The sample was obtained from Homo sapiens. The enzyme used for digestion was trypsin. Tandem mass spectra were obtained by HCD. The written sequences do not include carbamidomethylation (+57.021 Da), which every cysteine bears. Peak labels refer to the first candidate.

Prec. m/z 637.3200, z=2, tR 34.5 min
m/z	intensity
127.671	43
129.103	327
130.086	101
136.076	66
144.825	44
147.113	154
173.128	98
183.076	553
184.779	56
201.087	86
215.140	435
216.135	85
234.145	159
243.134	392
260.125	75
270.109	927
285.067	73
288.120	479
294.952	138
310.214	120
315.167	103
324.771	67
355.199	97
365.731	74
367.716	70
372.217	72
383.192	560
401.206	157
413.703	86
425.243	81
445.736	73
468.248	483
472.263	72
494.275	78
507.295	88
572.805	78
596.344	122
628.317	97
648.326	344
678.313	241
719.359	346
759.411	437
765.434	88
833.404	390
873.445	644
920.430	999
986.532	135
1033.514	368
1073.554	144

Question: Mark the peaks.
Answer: 129.103 is y1-H2O, 130.086 is y1-NH3, 136.076 is Y immonium, 147.113 is y1, 183.076 is b2-H2O, 201.087 is b2, 216.135 is y2-H2O, 234.145 is y2, 260.125 is a3, 270.109 is b3-H2O, 288.120 is b3, 315.167 is SLN internal, 383.192 is b4-H2O, 401.206 is b4, 468.248 is y4, 572.805 is y10++, 596.344 is y5, 628.317 is precursor-H2O++, 678.313 is b6, 759.411 is y6, 873.445 is y7, 986.532 is y8, 1073.554 is y9

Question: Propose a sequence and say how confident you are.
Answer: (ac)-SASLNYKSFSK [90%]